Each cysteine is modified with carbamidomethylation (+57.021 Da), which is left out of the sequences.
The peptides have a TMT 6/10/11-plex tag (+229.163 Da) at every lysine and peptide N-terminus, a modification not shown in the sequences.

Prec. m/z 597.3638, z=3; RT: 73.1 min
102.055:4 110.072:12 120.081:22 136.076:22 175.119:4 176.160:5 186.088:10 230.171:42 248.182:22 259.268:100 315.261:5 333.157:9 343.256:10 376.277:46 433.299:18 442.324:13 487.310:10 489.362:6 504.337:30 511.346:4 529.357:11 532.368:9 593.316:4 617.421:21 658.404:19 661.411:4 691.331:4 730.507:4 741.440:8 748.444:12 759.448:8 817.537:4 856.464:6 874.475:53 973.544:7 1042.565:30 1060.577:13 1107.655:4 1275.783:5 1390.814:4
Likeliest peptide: LVSETDVSLLQK (confident, 99%)
Calculated mass: 1789.0603 Da; Precursor error: +5.2 ppm; Matched intensity: 56%; Bonds covered: 11 of 11; Species: Bacillus subtilis; Residues the ladder does not order: none
Ion assignments:
mz,ion
376.28,y1
504.34,y2
617.42,y3
730.51,y4
817.54,y5
343.26,b1
442.32,b2
529.36,b3
658.40,b4
759.45,b5
874.48,b6
973.54,b7
1060.58,b8
487.31,y2-NH3
511.35,b3-H2O
741.44,b5-H2O
856.46,b6-H2O
1042.57,b8-H2O
315.26,a1
102.06,imm E
230.17,cleaved tag

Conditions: Sample species: Bacillus subtilis PY79. The sample: strain: PY79; material: mature spores; extract: high pH reversed-phase peptide fraction; fraction: 4. Proteolytic enzyme: trypsin. The data come from Orbitrap Fusion.